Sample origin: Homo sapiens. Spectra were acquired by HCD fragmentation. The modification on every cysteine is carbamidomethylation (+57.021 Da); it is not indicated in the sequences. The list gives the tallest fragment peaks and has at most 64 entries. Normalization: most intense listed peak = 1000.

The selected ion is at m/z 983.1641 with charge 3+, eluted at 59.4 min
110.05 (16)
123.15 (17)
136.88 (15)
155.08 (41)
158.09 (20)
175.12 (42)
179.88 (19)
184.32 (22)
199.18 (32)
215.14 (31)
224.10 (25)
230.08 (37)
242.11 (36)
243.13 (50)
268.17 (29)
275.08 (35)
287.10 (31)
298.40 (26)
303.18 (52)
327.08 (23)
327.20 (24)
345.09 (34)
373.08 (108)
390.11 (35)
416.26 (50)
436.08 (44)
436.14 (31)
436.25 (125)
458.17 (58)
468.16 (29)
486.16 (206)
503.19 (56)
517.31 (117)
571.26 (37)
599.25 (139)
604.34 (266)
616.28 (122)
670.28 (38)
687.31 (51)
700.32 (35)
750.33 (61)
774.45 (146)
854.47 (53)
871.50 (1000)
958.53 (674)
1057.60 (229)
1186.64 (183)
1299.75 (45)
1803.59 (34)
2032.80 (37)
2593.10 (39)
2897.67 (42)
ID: N(deam)GCLIACGSQLGTTTLLEVSPGLSTLQR (likely); else NGCLIACGSQ(deam)LGTTTLLEVSPGLSTLQR (long shot)
Same sequence; the site is what is uncertain.
Species: Homo sapiens
Annotated peaks for the first candidate: int PG (155.08), y1-NH3 (158.09), y1 (175.12), int TL (215.14), int SPG-H2O (224.10), int SPG (242.11), int LE (243.13), int PGL (268.17), y2 (303.18), y3 (416.26), y8++ (436.25), y4 (517.31), y5 (604.34), y7 (774.45), y8-NH3 (854.47), y8 (871.50), y9 (958.53), y10 (1057.60), y11 (1186.64)